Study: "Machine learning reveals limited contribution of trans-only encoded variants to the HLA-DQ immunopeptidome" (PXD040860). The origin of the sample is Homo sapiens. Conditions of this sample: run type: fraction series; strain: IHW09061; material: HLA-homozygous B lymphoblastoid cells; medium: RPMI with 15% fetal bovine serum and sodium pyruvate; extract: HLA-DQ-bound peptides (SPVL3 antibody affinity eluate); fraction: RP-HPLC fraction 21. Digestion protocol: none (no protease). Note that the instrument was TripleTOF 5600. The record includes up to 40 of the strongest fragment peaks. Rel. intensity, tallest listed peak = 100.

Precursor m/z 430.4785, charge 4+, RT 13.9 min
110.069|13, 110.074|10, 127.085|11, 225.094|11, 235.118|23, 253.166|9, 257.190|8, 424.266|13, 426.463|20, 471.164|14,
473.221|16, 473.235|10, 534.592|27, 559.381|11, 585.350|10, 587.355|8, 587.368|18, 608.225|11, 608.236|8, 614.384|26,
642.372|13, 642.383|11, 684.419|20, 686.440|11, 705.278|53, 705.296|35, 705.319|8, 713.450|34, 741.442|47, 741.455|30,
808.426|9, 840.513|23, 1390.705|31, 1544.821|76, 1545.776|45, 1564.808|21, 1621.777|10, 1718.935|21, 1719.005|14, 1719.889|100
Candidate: GPIRAFVVPHSHMDVG
Confidence: 90%
Monoisotopic mass: 1717.8722 Da | Error: +7.3 ppm | Bond coverage: 5 of 15 | Taxon: Homo sapiens | Measured neutral mass: 1717.885 Da | Residues the ladder does not order: G1-P2, I3-R4, A5-F6, P9-G16
Peak annotations:
- imm(H), 110.069
- a2, 127.085
- b4, 424.266
- int. SHMD, 471.164
- int. PIRAF, 585.350
- a6, 614.384
- b6, 642.372
- int. PIRAFV, 684.419
- int. PHSHMD, 705.278
- a7, 713.450
- b7, 741.442
- b8, 840.513
- y14, 1564.808